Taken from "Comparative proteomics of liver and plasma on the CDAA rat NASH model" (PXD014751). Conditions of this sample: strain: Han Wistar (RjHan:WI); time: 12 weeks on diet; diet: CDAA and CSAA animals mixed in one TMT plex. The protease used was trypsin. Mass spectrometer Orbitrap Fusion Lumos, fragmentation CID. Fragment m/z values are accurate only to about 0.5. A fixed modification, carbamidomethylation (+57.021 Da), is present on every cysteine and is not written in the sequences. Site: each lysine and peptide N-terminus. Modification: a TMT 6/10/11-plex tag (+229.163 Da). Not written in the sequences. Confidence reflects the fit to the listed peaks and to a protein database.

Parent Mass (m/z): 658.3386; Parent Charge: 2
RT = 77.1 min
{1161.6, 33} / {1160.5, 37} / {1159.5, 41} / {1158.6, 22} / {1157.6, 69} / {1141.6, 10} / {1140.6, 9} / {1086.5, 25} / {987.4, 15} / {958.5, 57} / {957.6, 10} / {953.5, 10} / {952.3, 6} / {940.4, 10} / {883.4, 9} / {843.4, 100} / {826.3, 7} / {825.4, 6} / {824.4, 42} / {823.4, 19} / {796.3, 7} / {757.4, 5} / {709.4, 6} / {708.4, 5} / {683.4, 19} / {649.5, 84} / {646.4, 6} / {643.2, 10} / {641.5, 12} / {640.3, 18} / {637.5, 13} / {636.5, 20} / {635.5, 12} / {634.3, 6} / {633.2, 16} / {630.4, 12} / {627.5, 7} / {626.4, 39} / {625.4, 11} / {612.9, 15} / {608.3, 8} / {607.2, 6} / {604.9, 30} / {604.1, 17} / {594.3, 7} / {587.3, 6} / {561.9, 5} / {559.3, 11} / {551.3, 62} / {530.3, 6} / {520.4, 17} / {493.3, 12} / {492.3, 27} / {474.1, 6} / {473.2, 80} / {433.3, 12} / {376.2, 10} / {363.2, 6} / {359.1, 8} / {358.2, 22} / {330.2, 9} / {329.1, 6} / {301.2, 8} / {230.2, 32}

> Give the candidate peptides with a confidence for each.
QDCYSGK
ID confidence: firm

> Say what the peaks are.
a1 at 330.2, b1 at 358.2, y1 at 376.2, y2 at 433.3, b2 at 473.2, b2 isotope at 474.1, y3 at 520.4, b3 at 633.2, b3 isotope at 634.3, parent-H2O++ at 649.5, y4 at 683.4, b4 at 796.3, y5 at 843.4, b5 at 883.4, b6 at 940.4, y6 at 958.5

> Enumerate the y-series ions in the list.
y1, y2, y3, y4, y5 and y6.

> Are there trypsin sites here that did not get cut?
Zero.

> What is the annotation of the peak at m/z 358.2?
The peak at m/z 358.2 is the ion b1, which here means the first residue (Q), charge 1+.